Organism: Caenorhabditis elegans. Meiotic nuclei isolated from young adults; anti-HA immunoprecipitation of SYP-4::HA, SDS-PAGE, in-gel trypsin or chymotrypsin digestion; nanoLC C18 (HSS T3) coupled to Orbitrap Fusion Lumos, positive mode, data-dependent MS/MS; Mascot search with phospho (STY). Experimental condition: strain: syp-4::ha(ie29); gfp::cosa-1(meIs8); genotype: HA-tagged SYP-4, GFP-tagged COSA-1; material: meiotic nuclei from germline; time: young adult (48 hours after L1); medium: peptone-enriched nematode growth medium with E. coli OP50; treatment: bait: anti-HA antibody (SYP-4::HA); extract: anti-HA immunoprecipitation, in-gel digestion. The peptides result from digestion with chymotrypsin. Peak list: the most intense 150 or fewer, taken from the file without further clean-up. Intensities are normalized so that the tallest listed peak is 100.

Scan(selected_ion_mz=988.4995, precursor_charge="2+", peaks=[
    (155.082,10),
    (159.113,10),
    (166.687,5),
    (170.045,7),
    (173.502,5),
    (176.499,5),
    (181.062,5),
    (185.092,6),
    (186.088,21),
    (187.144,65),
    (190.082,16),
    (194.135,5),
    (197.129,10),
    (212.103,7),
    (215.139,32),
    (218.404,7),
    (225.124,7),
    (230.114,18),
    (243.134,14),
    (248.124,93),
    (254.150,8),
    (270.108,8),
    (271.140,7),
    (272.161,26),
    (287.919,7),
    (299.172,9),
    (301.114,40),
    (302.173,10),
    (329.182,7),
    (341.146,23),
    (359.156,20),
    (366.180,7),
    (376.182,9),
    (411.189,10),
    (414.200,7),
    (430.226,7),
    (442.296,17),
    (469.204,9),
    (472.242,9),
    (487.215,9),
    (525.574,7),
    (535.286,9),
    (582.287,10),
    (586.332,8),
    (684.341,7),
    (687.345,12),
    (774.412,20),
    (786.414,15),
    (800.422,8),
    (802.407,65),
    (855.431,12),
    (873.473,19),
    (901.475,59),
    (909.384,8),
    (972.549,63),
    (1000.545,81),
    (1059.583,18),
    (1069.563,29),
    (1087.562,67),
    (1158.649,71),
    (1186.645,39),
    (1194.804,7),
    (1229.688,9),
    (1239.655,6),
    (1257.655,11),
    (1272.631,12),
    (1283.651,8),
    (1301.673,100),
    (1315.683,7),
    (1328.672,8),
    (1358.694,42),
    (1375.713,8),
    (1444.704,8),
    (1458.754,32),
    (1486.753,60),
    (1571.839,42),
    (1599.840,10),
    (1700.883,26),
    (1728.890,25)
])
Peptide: TIGGTRSEVVSVDGQLETQ [0.99]
Mods: none | Chemical formula: C81H138N24O33 | Calculated mass: 1974.9858 Da | Precursor mass error: -0.7 ppm | From protein: 2-oxoacid dehydrogenase acyltransferase catalytic domain-containing protein (dlat-2, O45279) | Taxon: Caenorhabditis elegans | Neutral mass: 1974.984 Da
Fragment annotation:
- int. GQ, 186.088
- a2, 187.144
- b2-H2O, 197.129
- b2, 215.139
- int. LE-H2O, 225.124
- y2-H2O, 230.114
- int. LE, 243.134
- y2, 248.124
- b3-H2O, 254.150
- b3, 272.161
- int. GQL, 299.172
- int. DGQ, 301.114
- b4, 329.182
- y3-H2O, 359.156
- int. DGQL, 414.200
- b5, 430.226
- y4-H2O, 472.242
- b11-H2O^2+, 535.286
- b6, 586.332
- a8, 774.412
- b16^2+, 800.422
- b8, 802.407
- b9, 901.475
- a10, 972.549
- b10, 1000.545
- b11-H2O, 1069.563
- a12, 1158.649
- b12, 1186.645
- b13-H2O, 1283.651
- b13, 1301.673
- b14, 1358.694
- a15, 1458.754
- b15, 1486.753
- a16, 1571.839
- b16, 1599.840
- a17, 1700.883
- b17, 1728.890